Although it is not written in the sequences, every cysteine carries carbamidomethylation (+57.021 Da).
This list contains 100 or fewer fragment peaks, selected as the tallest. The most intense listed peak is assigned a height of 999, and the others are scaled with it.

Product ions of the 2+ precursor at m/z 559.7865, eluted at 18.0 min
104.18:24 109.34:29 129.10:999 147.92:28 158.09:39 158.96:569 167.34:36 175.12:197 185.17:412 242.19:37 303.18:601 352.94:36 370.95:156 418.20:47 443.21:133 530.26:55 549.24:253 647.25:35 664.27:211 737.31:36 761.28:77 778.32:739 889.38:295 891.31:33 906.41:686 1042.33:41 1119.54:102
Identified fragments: 175.12 y1 +R, 303.18 y3 +GA, 549.24 y5 +MD, 664.27 y6 +D, 778.32 y7 +N, 906.41 y8 +K, 158.09 y1-NH3, 647.25 y6-NH3, 761.28 y7-NH3, 889.38 y8-NH3, 185.17 a2, 242.19 internal IK
Peptide: VIKNDMDGAR
Confidence in the match: confident, 99%
Modified residues: none | Backbone bonds with an ion: 6 of 9 | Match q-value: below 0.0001 | Measured neutral mass: 1117.558 Da | Stretches of unproven order: V1-I2, M6-D7, G8-A9

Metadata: Experimental condition: material: cell pellet. Protease: trypsin. Note that the instrument was Q Exactive.